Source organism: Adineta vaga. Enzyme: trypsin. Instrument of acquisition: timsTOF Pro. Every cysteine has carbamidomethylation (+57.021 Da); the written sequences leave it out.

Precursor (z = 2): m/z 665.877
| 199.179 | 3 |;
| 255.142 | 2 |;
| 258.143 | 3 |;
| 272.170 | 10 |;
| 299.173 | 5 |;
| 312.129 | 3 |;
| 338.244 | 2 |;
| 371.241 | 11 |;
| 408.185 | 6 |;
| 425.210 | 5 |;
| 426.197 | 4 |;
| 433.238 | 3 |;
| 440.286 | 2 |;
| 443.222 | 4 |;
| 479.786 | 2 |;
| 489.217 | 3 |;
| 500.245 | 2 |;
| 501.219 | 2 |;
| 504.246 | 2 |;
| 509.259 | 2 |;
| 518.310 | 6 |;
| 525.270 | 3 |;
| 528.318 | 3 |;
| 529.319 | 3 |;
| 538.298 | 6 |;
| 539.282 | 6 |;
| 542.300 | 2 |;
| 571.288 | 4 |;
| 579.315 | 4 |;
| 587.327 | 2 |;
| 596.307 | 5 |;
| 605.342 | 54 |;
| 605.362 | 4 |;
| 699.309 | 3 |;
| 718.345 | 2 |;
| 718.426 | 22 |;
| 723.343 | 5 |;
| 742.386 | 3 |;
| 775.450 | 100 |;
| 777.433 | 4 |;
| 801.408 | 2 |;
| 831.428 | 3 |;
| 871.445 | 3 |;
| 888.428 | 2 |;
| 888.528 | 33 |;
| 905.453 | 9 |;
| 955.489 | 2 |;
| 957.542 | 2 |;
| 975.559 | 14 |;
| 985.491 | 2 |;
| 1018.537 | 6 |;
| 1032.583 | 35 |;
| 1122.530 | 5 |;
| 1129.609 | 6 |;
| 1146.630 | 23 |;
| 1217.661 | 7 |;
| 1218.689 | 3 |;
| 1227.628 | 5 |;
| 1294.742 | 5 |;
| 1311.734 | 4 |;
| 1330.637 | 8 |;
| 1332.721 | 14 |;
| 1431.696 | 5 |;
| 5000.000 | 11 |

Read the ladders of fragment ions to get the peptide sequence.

Precursor record: m/z 665.877 | charge 2+ | neutral mass 1329.739 Da.

y ions read from the C-terminal end; the starting point is water plus a proton (19.018):
y2 272.170: +253.152 = possibly P + R
y3 371.241: +99.071 = V
y4 518.310: +147.069 = F
y5 605.342: +87.032 = S
y6 718.426: +113.084 = L/I
y7 775.450: +57.024 = G
y8 888.528: +113.078 = L/I
y9 975.559: +87.031 = S
y10 1032.583: +57.024 = G
y11 1146.630: +114.047 = N
y12 1217.661: +71.031 = A
The whole peptide (MH+) lies 113.09 above the last y ion, matching L/I

b ladder as read from the N-terminus, with a proton (1.007) as the base:
b(n) 299.173: +298.166 = a gap, not read here
b(n) 443.222: +144.049 = possibly G + S

The steps fix LANGSLGLSFV[253.152], where a mass stands for residues that they leave open. Mass does not tell L from I, so L stands for either.

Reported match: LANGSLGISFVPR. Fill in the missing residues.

253.152 = PR (calculated 253.154)
Its calculated mass is 1329.740 Da, and the precursor gives 1329.739.

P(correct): 0.99
Peak labels:
mz,ion
775.45,y(7)
605.34,y(5)
1032.58,y(10)
888.53,y(8)
1146.63,y(11)
718.43,y(6)
975.56,y(9)
371.24,y(3)
272.17,y(2)
1217.66,y(12)
538.30,b(6)-H2O
539.28,b(6)-NH3
518.31,y(4)
1129.61,y(11)-NH3
299.17,b(3)
596.31,b(7)-NH3
425.21,b(5)-H2O
443.22,b(5)
426.20,b(5)-NH3
587.33,y(5)-H2O
255.14,y(2)-NH3
957.54,y(9)-H2O